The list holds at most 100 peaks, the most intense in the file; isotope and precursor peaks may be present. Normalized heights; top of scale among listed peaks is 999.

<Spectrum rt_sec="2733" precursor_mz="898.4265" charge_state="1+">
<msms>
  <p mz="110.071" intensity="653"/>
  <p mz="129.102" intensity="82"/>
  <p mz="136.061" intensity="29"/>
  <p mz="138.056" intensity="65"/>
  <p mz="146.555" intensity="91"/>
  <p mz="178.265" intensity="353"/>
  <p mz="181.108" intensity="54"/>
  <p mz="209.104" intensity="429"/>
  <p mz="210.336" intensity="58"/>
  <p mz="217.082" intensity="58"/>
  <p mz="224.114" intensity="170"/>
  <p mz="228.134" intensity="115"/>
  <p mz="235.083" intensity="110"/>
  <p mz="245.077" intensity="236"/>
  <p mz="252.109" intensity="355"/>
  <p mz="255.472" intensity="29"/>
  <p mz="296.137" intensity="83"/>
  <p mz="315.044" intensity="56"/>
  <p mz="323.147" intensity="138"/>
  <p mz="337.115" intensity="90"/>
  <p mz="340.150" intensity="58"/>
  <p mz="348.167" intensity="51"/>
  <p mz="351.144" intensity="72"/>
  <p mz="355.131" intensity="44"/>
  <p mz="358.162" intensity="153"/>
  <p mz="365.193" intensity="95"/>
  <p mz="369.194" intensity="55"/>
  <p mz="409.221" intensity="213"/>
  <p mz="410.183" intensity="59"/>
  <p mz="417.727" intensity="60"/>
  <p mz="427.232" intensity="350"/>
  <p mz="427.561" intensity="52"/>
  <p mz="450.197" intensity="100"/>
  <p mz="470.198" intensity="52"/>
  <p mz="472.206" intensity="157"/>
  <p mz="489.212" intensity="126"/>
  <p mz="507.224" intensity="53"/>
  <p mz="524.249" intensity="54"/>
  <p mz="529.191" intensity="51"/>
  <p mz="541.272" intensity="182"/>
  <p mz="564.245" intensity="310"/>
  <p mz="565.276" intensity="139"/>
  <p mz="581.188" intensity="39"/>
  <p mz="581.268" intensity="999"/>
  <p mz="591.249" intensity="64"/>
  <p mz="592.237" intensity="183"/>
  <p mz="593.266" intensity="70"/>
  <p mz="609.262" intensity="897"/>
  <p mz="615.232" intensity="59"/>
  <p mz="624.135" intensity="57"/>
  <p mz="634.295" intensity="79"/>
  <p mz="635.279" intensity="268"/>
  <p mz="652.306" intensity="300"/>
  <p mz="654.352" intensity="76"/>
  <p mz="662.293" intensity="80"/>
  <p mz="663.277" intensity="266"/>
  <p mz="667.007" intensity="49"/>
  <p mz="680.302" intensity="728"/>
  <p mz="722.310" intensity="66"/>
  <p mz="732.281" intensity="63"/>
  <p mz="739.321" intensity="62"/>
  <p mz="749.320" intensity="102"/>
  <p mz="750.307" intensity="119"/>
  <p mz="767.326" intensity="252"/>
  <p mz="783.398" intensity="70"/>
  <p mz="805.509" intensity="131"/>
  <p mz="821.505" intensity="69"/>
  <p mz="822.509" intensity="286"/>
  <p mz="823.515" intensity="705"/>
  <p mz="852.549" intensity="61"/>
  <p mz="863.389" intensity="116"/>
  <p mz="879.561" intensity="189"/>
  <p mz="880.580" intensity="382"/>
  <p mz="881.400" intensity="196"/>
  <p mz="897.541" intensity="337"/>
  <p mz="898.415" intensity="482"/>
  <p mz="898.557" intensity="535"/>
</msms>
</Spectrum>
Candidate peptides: {"DELNHASL": "good"}
Chemical formula: C37H59N11O15
Matched intensity: 47%
Backbone bonds with an ion: 7 of 7
Residues whose order the peaks leave open: none
Labelled peaks: 110.071 [Imm-H], 217.082 [a2], 245.077 [b2], 296.137 [int HAS], 323.147 [int NHA], 358.162 [b3], 365.193 [int LNH], 409.221 [y4-H2O], 427.232 [y4], 472.206 [b4], 524.249 [y5-NH3], 541.272 [y5], 581.268 [a5], 591.249 [b5-H2O], 592.237 [b5-NH3], 609.262 [b5], 652.306 [a6], 654.352 [y6], 662.293 [b6-H2O], 663.277 [b6-NH3], 680.302 [b6], 749.320 [b7-H2O], 750.307 [b7-NH3], 767.326 [b7], 783.398 [y7], 881.400 [precursor-NH3]

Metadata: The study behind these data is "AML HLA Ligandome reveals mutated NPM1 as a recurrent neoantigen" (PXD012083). This one is from Homo sapiens. Take into account that no protease digestion was applied to these peptides. Acquired with HCD fragmentation.